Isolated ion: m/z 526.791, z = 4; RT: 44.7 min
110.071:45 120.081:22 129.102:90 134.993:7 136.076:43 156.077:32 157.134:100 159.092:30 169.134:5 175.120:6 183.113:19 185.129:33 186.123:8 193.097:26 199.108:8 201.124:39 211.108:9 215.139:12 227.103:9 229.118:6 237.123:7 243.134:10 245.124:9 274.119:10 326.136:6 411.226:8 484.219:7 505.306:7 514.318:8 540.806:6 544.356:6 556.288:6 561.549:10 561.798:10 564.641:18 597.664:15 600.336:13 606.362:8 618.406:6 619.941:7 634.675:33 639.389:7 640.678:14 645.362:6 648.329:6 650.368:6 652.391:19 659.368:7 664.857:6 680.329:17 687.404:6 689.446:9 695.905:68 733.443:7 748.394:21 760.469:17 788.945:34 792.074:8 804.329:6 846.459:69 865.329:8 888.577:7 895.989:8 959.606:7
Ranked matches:
1. ALEVDWSSEKAKAALKRTT (confidence 0.99)
Molecular formula: C92H154N26O30 | Calculated monoisotopic mass: 2103.1324 Da | Share of listed intensity explained: 47% | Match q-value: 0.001 | Organism: Homo sapiens | Order not shown by the fragments: A1-L2, S8-E9, A11-K12, A13-L15, K16-T19
Peak annotations: 157.134 a2; 159.092 immonium W; 185.129 b2; 201.124 EV-CO internal; 211.108 EV-H2O internal; 215.139 LE-CO internal; 229.118 EV internal; 243.134 LE internal; 274.119 WS internal; 505.306 y4; 544.356 y10²⁺; 564.641 y15³⁺; 597.664 y16³⁺; 640.678 y17³⁺; 652.391 y12²⁺; 695.905 y13²⁺; 760.469 y7; 788.945 y14²⁺; 846.459 y15²⁺; 895.989 y16²⁺; 959.606 y9

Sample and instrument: The study's record names Escherichia coli and Homo sapiens. Sample details: strain: A549; material: cells. No digest: the peptides were measured without adding a protease. These are HCD spectra acquired on Orbitrap Exploris 480.